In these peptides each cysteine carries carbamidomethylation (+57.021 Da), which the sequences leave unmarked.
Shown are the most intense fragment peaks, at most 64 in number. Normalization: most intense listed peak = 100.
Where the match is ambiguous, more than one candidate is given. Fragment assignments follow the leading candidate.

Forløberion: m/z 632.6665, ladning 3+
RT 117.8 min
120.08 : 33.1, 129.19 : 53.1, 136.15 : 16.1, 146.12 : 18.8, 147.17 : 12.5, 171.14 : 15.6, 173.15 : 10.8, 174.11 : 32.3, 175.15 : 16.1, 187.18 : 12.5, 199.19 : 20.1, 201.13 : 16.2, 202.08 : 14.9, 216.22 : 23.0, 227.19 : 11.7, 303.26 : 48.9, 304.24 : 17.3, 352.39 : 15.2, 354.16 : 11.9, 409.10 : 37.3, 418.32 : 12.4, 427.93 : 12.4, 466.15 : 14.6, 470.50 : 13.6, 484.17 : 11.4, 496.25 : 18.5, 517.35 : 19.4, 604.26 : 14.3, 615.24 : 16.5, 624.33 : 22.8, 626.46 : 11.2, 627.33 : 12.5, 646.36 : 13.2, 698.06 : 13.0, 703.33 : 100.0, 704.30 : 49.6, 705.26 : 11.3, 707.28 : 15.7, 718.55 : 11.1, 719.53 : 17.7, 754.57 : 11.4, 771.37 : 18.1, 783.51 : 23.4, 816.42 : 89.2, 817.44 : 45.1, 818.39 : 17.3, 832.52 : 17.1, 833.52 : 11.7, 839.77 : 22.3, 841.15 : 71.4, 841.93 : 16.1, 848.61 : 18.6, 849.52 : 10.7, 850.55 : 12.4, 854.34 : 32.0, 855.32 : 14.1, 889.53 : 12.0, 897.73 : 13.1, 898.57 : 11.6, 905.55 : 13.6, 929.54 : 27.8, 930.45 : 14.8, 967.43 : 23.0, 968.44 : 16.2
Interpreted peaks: 120.08 immonium F, 175.15 y1, 216.22 b2, 303.26 y2, 352.39 y6++, 354.16 b6++, 418.32 y3, 427.93 b7++, 484.17 b8++, 517.35 y4, 646.36 y5, 703.33 y6, 704.30 y6 isotope, 707.28 b6, 783.51 y13++, 816.42 y7, 817.44 y7 isotope, 841.15 y14++, 854.34 b7, 855.32 b7 isotope, 929.54 y8, 930.45 y8 isotope, 967.43 b8, 968.44 b8 isotope
Call: SKDEGW[+3.9949]FLILGEVDKR
Reliability: 0.85
Alternative assignments: nothing close
Elemental formula: C85H134N22O27 | Share of listed intensity explained: 52% | Observed mass: 1894.978 Da | Residues whose order the peaks leave open: S1-K2, E4-W6

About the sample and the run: Enzyme used for proteolysis: trypsin. Fragmentation mode: HCD. Fragment m/z values are accurate only to about 0.5.